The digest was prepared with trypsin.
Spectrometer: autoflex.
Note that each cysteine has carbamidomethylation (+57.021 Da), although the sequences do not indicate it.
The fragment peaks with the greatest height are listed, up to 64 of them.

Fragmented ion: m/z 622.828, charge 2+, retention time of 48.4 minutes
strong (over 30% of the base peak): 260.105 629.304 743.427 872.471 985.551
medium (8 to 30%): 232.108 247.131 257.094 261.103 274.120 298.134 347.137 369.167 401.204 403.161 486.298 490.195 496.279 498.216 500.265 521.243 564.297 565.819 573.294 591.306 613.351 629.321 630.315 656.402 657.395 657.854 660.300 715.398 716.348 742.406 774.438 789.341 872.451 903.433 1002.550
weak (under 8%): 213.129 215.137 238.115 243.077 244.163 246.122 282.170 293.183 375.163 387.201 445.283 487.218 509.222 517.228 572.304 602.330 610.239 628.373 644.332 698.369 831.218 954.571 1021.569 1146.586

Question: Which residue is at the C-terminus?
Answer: It is lysine (K).

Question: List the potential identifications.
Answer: VCLESAVELPK
Estimated confidence: 99%

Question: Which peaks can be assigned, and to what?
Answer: 232.11: a2 | 244.16: y2 | 260.11: b2 | 274.12: int. CL | 293.18: y5++ | 401.20: int. LESA | 403.16: int. CLE | 490.20: int. CLES | 564.30: y10-H2O++ | 573.29: y10++ | 656.40: y6 | 660.30: b6 | 743.43: y7 | 872.47: y8 | 985.55: y9

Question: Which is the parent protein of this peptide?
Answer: Lys-63-specific deubiquitinase BRCC36 (BRCC3, P46736), residues 227 to 237.